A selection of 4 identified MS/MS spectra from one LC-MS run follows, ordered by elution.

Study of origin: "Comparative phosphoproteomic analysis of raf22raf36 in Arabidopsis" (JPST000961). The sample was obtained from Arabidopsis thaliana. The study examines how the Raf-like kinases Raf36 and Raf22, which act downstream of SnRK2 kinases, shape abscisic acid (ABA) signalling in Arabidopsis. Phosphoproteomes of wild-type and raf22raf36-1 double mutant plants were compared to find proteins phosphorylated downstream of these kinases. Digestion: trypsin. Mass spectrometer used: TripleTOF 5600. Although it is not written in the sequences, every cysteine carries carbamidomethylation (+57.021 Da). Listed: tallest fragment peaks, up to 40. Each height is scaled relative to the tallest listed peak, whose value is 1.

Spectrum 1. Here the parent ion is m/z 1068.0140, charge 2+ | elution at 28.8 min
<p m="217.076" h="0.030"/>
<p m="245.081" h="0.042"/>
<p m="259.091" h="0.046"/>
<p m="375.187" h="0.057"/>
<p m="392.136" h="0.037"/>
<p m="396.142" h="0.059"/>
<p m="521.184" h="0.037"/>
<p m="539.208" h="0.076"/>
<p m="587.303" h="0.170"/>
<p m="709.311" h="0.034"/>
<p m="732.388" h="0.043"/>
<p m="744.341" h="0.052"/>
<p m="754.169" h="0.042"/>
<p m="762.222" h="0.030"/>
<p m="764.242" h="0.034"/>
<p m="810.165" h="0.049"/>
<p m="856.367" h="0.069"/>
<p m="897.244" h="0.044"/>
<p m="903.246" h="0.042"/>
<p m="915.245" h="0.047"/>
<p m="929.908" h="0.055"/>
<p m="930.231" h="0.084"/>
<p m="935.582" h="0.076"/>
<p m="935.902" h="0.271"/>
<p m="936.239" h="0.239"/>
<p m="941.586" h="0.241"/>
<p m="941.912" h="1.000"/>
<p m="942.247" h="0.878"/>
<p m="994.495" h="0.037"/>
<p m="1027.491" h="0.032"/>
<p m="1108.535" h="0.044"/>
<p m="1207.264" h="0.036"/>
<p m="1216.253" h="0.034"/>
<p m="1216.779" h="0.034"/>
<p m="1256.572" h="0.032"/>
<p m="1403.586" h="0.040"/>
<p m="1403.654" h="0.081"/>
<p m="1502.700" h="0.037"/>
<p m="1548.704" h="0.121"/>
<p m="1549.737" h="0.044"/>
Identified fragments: 587.303 = y5, 1027.491 = y9, 1256.572 = y11, 1403.654 = y12, 1502.700 = y13, 732.388 = b7, 994.495 = b9, 1108.535 = b10, 1548.704 = b14
Candidate: VYALDAVFDNPEDVPEDVK
Estimated confidence: 90%
Mods: none | Molecular formula: C96H143N21O34 | Residues whose order the peaks leave open: V1-A6, P11-V14, P15-K19

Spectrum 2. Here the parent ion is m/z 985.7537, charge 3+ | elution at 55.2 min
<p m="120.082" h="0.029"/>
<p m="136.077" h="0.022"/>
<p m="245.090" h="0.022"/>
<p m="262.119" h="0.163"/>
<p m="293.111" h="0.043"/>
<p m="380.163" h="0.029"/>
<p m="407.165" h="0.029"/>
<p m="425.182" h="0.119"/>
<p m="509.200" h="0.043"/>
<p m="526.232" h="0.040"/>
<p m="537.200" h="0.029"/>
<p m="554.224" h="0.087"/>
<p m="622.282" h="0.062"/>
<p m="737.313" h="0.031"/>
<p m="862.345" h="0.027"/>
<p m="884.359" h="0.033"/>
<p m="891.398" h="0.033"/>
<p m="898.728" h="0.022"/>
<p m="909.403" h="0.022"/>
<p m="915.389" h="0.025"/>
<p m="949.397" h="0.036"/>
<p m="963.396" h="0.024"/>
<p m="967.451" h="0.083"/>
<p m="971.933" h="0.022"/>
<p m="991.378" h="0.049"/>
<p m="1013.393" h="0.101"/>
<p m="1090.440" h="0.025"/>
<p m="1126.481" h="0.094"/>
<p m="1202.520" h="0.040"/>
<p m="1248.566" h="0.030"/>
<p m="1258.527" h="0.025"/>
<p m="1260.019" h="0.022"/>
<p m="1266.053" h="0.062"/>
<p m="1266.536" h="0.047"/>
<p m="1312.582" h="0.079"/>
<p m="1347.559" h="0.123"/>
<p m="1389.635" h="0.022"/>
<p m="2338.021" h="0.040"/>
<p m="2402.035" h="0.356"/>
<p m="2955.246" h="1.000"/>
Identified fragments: 737.313 = y6, 884.359 = y7, 1013.393 = y8, 1126.481 = y9, 1312.582 = y11, 2402.035 = y20, 1266.053 = y21 2+, 1347.559 = y22 2+, 262.119 = b2, 425.182 = b3, 554.224 = b4, 915.389 = b15 2+, 971.933 = b16 2+, 1260.019 = b21 2+, 949.397 = y8-CH4SO, 2338.021 = y20-CH4SO, 245.090 = b2-NH3, 407.165 = b3-H2O, 537.200 = b4-NH3, 526.232 = a4, 2955.246 = parent, 293.111 = int. YE, 120.082 = Imm-F, 136.077 = Imm-Y
Candidate: FNYEPDSYFDHEVSVLEM[Oxidation]DGQFDR
Estimated confidence: 90%
Mods: oxidation on M18 | Molecular formula: C131H179N31O46S | Protein match: Phosphoribulokinase, chloroplastic (At1g32060, P25697) | Protein's organism: Arabidopsis thaliana | Residues whose order the peaks leave open: F1-N2, P5-V13, S14-V15, D19-Q21, F22-R24

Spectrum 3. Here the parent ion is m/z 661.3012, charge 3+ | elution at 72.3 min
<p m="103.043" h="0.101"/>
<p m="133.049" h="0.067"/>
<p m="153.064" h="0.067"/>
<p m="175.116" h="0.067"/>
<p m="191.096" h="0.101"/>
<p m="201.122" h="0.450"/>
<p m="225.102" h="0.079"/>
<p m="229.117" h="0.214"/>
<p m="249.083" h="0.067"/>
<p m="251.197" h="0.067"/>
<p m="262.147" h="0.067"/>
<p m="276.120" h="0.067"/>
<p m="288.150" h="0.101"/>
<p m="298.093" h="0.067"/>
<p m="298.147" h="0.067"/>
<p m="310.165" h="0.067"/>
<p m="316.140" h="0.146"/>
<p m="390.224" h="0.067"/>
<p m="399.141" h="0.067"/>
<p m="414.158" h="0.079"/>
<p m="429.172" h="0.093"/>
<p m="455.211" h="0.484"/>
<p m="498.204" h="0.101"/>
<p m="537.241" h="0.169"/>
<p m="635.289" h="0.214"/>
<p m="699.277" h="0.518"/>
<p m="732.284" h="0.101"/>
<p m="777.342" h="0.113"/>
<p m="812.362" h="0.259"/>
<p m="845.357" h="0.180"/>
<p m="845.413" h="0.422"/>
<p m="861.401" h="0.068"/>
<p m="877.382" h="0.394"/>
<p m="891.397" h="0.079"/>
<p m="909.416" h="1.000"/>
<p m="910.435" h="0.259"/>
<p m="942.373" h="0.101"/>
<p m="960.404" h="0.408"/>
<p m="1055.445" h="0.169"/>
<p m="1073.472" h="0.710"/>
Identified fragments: 699.277 = y6, 812.362 = y7, 909.416 = y8, 455.211 = y8 2+, 877.382 = y15 2+, 229.117 = b2, 1073.472 = b9, 537.241 = b9 2+, 845.413 = y8-CH4SO, 891.397 = y8-H2O, 942.373 = b8-H2O, 201.122 = a2, 288.150 = a3, 298.093 = int. CH
Candidate: DLSLCHSM[Oxidation]IPLGSCTM[Oxidation]K
Estimated confidence: 90%
Mods: oxidation on M8 and oxidation on M16 | Molecular formula: C80H136N22O28S4 | Residues whose order the peaks leave open: D1-L2, S3-I9, G12-K17

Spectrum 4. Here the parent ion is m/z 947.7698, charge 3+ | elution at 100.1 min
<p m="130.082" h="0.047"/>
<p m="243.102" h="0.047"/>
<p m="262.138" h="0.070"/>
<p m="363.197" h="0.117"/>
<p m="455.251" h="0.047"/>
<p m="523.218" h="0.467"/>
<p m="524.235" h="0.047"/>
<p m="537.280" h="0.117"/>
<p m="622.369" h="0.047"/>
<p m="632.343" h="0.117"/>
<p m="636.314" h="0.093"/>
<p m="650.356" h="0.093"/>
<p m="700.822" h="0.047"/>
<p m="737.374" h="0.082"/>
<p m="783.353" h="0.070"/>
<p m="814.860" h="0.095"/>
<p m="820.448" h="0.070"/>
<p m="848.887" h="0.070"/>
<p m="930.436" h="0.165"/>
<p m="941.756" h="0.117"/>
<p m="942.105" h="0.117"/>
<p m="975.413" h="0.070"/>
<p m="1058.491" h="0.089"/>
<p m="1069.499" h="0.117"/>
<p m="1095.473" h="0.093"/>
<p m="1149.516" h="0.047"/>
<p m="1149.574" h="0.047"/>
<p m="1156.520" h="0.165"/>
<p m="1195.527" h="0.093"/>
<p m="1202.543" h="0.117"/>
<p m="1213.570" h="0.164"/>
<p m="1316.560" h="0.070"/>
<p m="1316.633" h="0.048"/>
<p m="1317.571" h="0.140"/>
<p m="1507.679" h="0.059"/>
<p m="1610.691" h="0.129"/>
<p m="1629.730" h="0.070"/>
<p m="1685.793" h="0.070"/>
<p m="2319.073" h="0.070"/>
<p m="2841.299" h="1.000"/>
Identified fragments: 262.138 = y2, 523.218 = y4, 636.314 = y5, 783.353 = y6, 930.436 = y7, 1058.491 = y8, 1202.543 = y10, 814.860 = y14 2+, 537.280 = b6, 650.356 = b7, 1069.499 = b11, 1156.520 = b12, 1213.570 = b13, 848.887 = b18 2+, 2319.073 = b23, 700.822 = y12-NH3 2+, 1610.691 = y14-H2O, 632.343 = b7-H2O, 1195.527 = b13-H2O, 1507.679 = b16-H2O, 941.756 = parent-H2O 3+, 942.105 = parent-NH3 3+
Candidate: HTGAGILSM[Oxidation]ANSGPNTNGSQFFICTDK
Estimated confidence: 90%
Mods: oxidation on M9 | Molecular formula: C119H185N35O42S2 | Protein match: Peptidyl-prolyl cis-trans isomerase CYP18-4 (CYP18-4, Q42406) | Protein's organism: Arabidopsis thaliana | Residues whose order the peaks leave open: H1-I6, S8-N11, P14-N17, C24-T25, D26-K27